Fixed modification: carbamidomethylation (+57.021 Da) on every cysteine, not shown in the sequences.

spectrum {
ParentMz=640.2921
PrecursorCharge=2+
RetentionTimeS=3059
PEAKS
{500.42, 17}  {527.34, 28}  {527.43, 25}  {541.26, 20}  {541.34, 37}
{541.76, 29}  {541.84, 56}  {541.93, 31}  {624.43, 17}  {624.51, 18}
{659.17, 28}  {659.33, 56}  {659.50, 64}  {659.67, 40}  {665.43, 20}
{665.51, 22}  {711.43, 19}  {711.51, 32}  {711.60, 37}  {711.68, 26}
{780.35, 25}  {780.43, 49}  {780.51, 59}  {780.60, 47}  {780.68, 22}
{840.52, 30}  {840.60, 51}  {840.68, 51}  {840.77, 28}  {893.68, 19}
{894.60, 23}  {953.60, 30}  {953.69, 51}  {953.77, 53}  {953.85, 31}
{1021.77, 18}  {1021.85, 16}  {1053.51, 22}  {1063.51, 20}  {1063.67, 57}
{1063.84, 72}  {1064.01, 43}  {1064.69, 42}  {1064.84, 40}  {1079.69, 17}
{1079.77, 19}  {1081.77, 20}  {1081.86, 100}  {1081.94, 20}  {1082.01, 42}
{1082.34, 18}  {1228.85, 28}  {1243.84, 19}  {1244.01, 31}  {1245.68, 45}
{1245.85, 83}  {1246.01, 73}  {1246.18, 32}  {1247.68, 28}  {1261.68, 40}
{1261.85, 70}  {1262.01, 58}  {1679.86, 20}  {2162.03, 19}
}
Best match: VTDALDCAMQR 60%; something unlisted 40%
Ions assigned: 500.42: b5, 665.51: y5, 780.51: y6, 893.68: y7, 1079.77: y9

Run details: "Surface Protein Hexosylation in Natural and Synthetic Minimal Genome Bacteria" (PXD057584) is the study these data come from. The study's record names Mycoplasmoides genitalium G37 and Mycoplasma mycoides subsp. capri str. GM12. Conditions of this sample: strain: JCVI-Syn3A; material: membrane-enriched cell fraction; genotype: synthetic minimal genome; medium: SP4 medium with 3 mg/mL maltose; time: stationary phase; extract: trypsin/Lys-C digest, C18 cleanup. Digestion protease: trypsin. Run on LTQ Orbitrap Velos Pro. Fragments were measured at unit resolution, so match them within 0.5 m/z.